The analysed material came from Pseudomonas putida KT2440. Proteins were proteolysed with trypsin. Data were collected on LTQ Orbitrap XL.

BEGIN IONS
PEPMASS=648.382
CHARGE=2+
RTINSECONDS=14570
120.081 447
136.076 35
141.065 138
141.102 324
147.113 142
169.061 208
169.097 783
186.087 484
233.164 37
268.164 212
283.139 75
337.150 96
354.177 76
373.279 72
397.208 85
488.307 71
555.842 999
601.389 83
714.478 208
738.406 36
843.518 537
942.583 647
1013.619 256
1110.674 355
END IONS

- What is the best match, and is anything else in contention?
  ANPAVEIIDLLK
Probability: 0.99
Lower-ranked matches: nothing close

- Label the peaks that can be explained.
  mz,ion
141.102,int. PA-CO
147.113,y1
169.061,b2-NH3
169.097,int. PA
186.087,b2
268.164,int. PAV
283.139,b3
337.150,b4-NH3
354.177,b4
373.279,y3
397.208,int. PAVE
488.307,y4
555.842,y10++
601.389,y5
714.478,y6
843.518,y7
942.583,y8
1013.619,y9
1110.674,y10

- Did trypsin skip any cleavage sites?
  None were missed.

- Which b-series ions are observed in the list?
  b2, b3 and b4.

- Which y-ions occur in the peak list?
  y1, y3, y4, y5, y6, y7, y8, y9 and y10.

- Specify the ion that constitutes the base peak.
  mz=555.842; ion=y10++; description=the last 10 residues (PAVEIIDLLK), charge 2+